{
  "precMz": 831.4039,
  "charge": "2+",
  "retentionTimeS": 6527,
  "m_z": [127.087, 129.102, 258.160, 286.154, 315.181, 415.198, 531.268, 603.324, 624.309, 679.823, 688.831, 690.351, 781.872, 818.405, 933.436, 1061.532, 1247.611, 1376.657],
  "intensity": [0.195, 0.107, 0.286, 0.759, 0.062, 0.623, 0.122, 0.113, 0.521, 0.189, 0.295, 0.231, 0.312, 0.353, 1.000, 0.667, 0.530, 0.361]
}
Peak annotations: 603.324 is y6, 690.351 is y7 +S, 818.405 is y8 +Q, 933.436 is y9 +D, 1061.532 is y10 +K, 531.268 is y10^2+, 1247.611 is y11 +W, 624.309 is y11^2+, 1376.657 is y12 +E, 688.831 is y12^2+, 781.872 is y13^2+ +W, 286.154 is b2 +VW, 415.198 is b3 +E, 679.823 is y12-18^2+, 258.160 is a2, 315.181 is WK internal
Putative IDs:
1. VWEWKDQSGGNISR: 0.99
Mods: none | Molecular formula: C73H108N22O23 | Precursor error: -1.5 ppm | Share of listed intensity explained: 96% | Bond coverage: 8 of 13 | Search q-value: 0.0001 | Source protein: Valine--tRNA ligase (valS, Q88P76) | Residues: 111-124 | Organism: Pseudomonas putida | Neutral mass: 1660.793 Da | Order not fixed by the main ion series: G9-R14

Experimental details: Sample species: Pseudomonas putida KT2440. Sample conditions: strain: PaW85 (KT2440 isogenic); material: whole cells; genotype: rluA deletion; medium: M9 glucose + casamino acids; time: mid-log phase. Enzyme: trypsin. The instrument in this experiment was LTQ Orbitrap XL.